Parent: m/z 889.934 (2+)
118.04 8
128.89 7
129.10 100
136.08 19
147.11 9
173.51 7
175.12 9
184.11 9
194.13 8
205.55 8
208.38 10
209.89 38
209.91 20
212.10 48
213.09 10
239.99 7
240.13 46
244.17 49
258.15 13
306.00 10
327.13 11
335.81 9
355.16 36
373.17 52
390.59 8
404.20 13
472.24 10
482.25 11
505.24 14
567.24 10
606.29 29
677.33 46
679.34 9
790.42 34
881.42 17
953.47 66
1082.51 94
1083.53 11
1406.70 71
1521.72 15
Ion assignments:
* 147.11 = y1 +K
* 244.17 = y2 +P
* 404.20 = y3 +C(cam)
* 505.24 = y4 +T
* 606.29 = y5 +T
* 677.33 = y6 +A
* 790.42 = y7 +L
* 953.47 = y8 +Y
* 1082.51 = y9 +E
* 1406.70 = y12 +PNI
* 1521.72 = y13 +D
* 258.15 = b2 +EK
* 373.17 = b3 +D
* 129.10 = y1-H2O
* 240.13 = b2-H2O
* 355.16 = b3-H2O
* 567.24 = b5-NH3
* 679.34 = b6-H2O
* 881.42 = parent-NH3^2
* 184.11 = int PN-CO
* 212.10 = int PN
* 213.09 = int DP
* 327.13 = int DPN
* 136.08 = Y immonium
Match: EKDPNIEYLATTC(cam)PK
ID confidence: high, 99%
Could also be: none found
Modified residues: carbamidomethylation on C13 | Calculated monoisotopic mass: 1777.8557 Da | Matched intensity: 82% | Bond coverage: 11 of 14 | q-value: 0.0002 | Residues the ladder does not order: E1-K2, P4-I6

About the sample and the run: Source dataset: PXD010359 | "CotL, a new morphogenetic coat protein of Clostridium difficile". This sample is of Clostridioides difficile 630 origin. Conditions of this sample: strain: 630; material: spores; extract: total spore proteins, urea 8 M. enzyme=trypsin. Run on Q Exactive HF, fragmented with HCD.